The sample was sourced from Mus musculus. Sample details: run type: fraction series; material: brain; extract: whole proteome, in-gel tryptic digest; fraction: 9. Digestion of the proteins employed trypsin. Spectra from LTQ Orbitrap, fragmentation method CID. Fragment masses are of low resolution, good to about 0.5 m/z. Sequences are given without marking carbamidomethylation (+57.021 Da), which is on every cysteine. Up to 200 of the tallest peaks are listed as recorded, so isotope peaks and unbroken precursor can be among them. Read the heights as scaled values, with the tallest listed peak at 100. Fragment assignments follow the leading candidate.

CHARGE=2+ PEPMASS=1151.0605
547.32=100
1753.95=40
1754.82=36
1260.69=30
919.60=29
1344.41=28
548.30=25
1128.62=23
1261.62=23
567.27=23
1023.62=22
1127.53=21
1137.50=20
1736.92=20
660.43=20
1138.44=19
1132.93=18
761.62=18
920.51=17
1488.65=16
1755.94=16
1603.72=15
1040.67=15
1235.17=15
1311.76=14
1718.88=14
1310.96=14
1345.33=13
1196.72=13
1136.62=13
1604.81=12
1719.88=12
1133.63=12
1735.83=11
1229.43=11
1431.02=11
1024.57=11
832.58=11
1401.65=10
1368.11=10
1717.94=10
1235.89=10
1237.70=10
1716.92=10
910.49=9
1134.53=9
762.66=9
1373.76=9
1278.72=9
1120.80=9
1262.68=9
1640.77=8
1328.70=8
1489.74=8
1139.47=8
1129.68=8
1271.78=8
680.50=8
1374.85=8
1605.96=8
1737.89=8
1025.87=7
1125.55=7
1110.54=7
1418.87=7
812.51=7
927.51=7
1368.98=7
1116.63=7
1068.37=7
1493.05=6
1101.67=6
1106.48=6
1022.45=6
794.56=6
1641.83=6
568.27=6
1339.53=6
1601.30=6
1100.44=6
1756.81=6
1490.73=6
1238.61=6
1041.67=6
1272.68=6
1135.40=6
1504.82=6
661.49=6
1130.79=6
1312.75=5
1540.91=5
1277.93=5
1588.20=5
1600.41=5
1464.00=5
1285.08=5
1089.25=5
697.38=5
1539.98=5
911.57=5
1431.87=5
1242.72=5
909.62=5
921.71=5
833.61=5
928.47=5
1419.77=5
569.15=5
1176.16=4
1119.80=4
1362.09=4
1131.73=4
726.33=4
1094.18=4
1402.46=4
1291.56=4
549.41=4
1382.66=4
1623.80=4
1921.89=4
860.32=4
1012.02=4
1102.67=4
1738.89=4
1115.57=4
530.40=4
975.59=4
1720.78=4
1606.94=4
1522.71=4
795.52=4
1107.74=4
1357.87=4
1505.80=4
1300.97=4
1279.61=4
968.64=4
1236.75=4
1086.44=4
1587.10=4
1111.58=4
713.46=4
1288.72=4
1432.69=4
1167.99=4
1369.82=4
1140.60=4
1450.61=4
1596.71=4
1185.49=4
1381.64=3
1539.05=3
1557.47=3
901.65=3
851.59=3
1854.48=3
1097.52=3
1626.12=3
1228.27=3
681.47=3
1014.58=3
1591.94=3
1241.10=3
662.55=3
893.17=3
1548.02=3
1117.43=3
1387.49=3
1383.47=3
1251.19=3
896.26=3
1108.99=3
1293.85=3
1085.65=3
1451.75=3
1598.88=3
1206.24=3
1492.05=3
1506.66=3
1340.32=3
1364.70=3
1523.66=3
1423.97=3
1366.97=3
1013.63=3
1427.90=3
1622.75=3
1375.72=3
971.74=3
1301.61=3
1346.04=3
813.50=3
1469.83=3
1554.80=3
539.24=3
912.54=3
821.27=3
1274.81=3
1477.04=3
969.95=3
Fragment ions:
mz,ion
547.32,y5
548.30,y5 iso1
567.27,b5-H2O
660.43,y6
661.49,y6 iso1
761.62,y7
762.66,y7 iso1
832.58,y8
833.61,y8 iso1
910.49,b8-H2O
919.60,y9
920.51,y9 iso1
1013.63,a9
1023.62,b9-H2O
1127.53,y11-H2O
1128.62,y11-NH3 or a10
1260.69,y12
1261.62,y12 iso1
1364.70,b12-H2O
1373.76,y13
1374.85,y13 iso1
1382.66,b12
1383.47,b12 iso1
1469.83,b13
1488.65,y14
1489.74,y14 iso1
1522.71,b14-H2O
1603.72,y15
1604.81,y15 iso1
1623.80,b15-H2O
1716.92,y16
1717.94,y16 iso1
1736.92,b16-H2O
Best candidate: QLEN[Deamidated]VLDDLDPESATLPAGFR
Confidence in the match: speculative
Not ruled out: Q[Deamidated]LENVLDDLDPESATLPAGFR, speculative; QLENVLDDLDPESATLPAGFR with an M+1 precursor, speculative